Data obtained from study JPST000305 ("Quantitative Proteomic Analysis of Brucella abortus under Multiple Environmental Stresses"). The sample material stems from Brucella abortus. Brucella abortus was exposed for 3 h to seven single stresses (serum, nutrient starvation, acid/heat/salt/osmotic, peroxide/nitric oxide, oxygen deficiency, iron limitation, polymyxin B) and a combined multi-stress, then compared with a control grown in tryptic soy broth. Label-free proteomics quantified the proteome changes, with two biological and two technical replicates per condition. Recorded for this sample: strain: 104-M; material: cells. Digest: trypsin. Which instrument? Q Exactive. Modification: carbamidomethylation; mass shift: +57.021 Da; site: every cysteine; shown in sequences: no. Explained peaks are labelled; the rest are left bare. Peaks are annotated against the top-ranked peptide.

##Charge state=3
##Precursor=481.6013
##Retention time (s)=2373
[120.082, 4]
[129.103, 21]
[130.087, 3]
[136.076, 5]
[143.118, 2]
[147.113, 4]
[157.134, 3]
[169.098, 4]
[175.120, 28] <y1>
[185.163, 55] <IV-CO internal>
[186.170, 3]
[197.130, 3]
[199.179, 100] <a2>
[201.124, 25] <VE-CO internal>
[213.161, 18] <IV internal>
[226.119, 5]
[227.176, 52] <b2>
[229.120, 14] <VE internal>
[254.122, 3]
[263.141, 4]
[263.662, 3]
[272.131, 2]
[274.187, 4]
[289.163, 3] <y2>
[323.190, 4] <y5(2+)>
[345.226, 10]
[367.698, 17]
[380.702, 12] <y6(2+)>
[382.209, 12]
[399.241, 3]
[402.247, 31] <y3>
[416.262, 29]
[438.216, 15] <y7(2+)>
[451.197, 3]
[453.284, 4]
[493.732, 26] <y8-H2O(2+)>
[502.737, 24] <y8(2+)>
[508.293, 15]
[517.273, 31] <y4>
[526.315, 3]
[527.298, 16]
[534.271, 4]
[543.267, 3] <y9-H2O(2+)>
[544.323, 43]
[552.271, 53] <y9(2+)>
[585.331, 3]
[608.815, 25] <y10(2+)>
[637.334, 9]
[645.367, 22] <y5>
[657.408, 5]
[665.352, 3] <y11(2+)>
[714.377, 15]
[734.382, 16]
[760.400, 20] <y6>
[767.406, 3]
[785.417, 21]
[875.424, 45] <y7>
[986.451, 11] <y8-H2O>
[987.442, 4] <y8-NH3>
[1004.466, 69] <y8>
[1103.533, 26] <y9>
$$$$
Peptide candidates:
1) ILIVEDDKDLNR [very strong]
Modified residues: none
Theoretical neutral mass: 1441.7777 Da
Precursor error: +3.1 ppm
Intensity explained: 70%
Backbone bonds with an ion: 11 of 11
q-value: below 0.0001
Source protein: Flagellar transcriptional regulator FtcR (BruAb1_0623, F8WJP9)
Protein's organism: Brucella abortus
Measured neutral mass: 1441.782 Da
Order not shown by the fragments: none
Looks chimeric with: KANVTAEAIQAAVR, 3+, precursor 481.28. Ions: y2 274.187, y3 345.226, y4 416.262, y5 544.323, y6 657.408, b7 714.377, b8 785.417